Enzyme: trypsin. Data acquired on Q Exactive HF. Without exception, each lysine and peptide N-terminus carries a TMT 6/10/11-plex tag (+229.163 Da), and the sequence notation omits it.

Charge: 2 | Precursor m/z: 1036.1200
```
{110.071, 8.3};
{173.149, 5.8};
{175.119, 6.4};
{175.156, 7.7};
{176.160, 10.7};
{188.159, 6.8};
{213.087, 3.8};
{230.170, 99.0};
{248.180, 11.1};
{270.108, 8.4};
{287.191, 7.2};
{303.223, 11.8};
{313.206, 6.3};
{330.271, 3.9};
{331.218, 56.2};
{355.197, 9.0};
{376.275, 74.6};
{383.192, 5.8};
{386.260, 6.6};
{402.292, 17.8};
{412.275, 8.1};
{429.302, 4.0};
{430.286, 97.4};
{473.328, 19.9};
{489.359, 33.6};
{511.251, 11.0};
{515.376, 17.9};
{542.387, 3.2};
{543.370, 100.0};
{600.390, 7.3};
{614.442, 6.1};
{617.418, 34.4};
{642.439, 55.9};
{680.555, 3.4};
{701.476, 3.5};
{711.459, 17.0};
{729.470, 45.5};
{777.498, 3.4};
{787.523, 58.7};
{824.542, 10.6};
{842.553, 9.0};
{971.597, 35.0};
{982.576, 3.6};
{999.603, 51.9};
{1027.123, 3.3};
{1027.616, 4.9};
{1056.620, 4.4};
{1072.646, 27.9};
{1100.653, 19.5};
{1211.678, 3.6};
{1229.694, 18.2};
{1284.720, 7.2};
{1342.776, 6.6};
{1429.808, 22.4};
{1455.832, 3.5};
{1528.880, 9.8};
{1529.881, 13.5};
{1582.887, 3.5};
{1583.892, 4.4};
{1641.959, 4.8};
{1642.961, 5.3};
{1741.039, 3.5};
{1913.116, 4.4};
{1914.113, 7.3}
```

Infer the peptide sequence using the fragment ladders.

The 2+ precursor at m/z 1036.1200 corresponds to a neutral mass of 2070.225 Da.

Beginning at water plus a proton (19.018), read the y ions from the C-terminus:
y1 376.275: +357.257 = K(+229.16)
y2 489.359: +113.084 = L/I
y3 617.418: +128.059 = Q
y5 787.523: +170.105 = possibly A + V, or G + L/I
y7 999.603: +212.080 = possibly D + P
y8 1100.653: +101.050 = T
y9 1229.694: +129.041 = E
y10 1342.776: +113.082 = L/I
y11 1429.808: +87.032 = S
y12 1528.880: +99.072 = V
y13 1641.959: +113.079 = L/I
y14 1741.039: +99.080 = V
Gap from the last y ion to MH+: 330.19 = T with the terminal +229.16

With a proton (1.007) as the starting point, the b ladder from the N-terminus reads:
b1 331.218: +330.211 = T with the terminal +229.16
b2 430.286: +99.068 = V
b3 543.370: +113.084 = L/I
b4 642.439: +99.069 = V
b5 729.470: +87.031 = S
b6 842.553: +113.083 = L/I
b7 971.597: +129.044 = E
b8 1072.646: +101.049 = T
b10 1284.720: +212.074 = possibly D + P
b? 1582.887: +298.167 = a gap of unknown composition
What is left from the last b ion to MH+ less water: 470.34 = possibly K(+229.16) + L/I

Partial sequence: TVLVSLET<gap 212.074><gap 170.105>QLK. Read L as L or I.

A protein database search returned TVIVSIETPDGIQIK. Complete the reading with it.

PD accounts for the 212.074 gap (calc. 212.080).
GI accounts for the 170.105 gap (calc. 170.106).
Whole peptide: calculated 2070.234 Da, measured 2070.225.

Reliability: high, 99%
Peaks accounted for: PD internal = 213.087, cleaved tag = 230.170, PDG internal = 270.108, a1 = 303.223, b1 = 331.218, y1 = 376.275, PDGI internal = 383.192, a2 = 402.292, b2-18 = 412.275, b2 = 430.286, y2 = 489.359, PDGIQ internal = 511.251, a3 = 515.376, b3 = 543.370, y3-17 = 600.390, a4 = 614.442, y3 = 617.418, b4 = 642.439, a5 = 701.476, b5-18 = 711.459, b5 = 729.470, y5 = 787.523, b6-18 = 824.542, b6 = 842.553, b7 = 971.597, y7-17 = 982.576, y7 = 999.603, precursor-18^2 = 1027.123, precursor-17^2 = 1027.616, b8 = 1072.646, y8 = 1100.653, y9-18 = 1211.678, y9 = 1229.694, b10 = 1284.720, y10 = 1342.776, y11 = 1429.808, y12 = 1528.880, y12 13C = 1529.881, b13 = 1582.887, b13 13C = 1583.892, y13 = 1641.959, y13 13C = 1642.961, y14 = 1741.039